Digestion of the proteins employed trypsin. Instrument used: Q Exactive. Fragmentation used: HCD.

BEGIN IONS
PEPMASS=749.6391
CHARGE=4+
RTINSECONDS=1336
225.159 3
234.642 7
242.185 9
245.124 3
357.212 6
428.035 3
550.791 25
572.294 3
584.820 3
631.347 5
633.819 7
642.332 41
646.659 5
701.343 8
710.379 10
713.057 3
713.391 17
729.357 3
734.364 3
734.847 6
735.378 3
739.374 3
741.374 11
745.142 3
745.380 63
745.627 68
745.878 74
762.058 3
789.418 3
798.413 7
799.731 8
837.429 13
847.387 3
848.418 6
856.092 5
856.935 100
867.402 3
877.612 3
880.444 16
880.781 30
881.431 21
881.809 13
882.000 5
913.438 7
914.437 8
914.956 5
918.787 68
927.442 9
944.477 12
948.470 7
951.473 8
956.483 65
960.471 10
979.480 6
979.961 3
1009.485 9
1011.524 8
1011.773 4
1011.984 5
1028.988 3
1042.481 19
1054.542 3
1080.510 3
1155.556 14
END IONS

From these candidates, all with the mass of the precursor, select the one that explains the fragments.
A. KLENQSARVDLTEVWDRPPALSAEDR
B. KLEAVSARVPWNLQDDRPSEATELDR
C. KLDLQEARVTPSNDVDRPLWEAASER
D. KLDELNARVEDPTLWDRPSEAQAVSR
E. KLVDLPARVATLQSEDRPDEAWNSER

KLDELNARVEDPTLWDRPSEAQAVSR, candidate D.

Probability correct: 99%
Ions assigned: y(15)^2+ at 856.935; p-17^4+ M+2 at 745.878; p-17^4+ M+1 at 745.627; y(24)^3+ at 918.787; y(25)^3+ at 956.483; p-17^4+ at 745.380; b(11)^2+ at 642.332; y(23)^3+ M+1 at 880.781; y(10)^2+ at 550.791; b(6) at 713.391; y(23)^3+ at 880.444; y(22)^3+ at 837.429; y(9) at 944.477; b(13)^2+ at 741.374; y(9)-17 at 927.442; b(2) at 242.185; y(12)^2+ at 701.343; y(21)^3+ at 799.731; y(16)^2+ at 914.437; b(11)-17^2+ at 633.819; b(16)^2+ at 948.470; y(15)-17^2+ at 848.418; b(3) at 357.212; y(6) at 631.347; b(10)^2+ at 584.820; b(14)-17^2+ at 789.418; b(2)-17 at 225.159; y(2)-17 at 245.124; p-18^4+ at 745.142